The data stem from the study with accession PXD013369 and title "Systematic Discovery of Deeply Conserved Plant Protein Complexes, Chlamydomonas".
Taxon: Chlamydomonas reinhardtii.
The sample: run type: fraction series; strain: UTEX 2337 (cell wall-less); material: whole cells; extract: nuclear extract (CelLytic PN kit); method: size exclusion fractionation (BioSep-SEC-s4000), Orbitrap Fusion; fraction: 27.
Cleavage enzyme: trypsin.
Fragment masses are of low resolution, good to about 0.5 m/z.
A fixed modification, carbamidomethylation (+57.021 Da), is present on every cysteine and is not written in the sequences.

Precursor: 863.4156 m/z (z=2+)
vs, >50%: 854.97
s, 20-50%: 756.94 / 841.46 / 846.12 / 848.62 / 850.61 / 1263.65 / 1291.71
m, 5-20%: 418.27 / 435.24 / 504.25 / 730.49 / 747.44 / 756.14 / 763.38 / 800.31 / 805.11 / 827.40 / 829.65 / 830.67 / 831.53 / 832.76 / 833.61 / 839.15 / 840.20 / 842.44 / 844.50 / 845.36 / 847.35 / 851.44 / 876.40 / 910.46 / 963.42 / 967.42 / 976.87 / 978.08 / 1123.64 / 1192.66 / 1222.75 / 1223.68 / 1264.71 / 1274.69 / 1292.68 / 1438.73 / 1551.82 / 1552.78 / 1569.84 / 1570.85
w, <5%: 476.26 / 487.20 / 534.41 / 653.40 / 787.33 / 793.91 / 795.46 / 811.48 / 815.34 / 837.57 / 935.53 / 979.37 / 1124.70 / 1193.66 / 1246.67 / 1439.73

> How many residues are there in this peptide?
Length: 15 residues.

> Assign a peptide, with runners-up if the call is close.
{"RMSEVGSESTQVPYR": 0.99}

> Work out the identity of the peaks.
y3 435.24
y4 534.41
y6 763.38
y7 850.61
y10 1123.64
y11 1222.75
y13 1438.73
y14 1569.84
b4 504.25
b7 747.44
b8 876.40
b9 963.42
b11 1192.66
b12 1291.71
b14 1551.82
y3-NH3 418.27
b4-NH3 487.20
b7-NH3 730.49
b12-NH3 1274.69
a4 476.26
a9 935.53
y7 isotope 851.44
y10 isotope 1124.70
b11 isotope 1193.66
y11 isotope 1223.68
b12 isotope 1292.68
y13 isotope 1439.73
y14 isotope 1570.85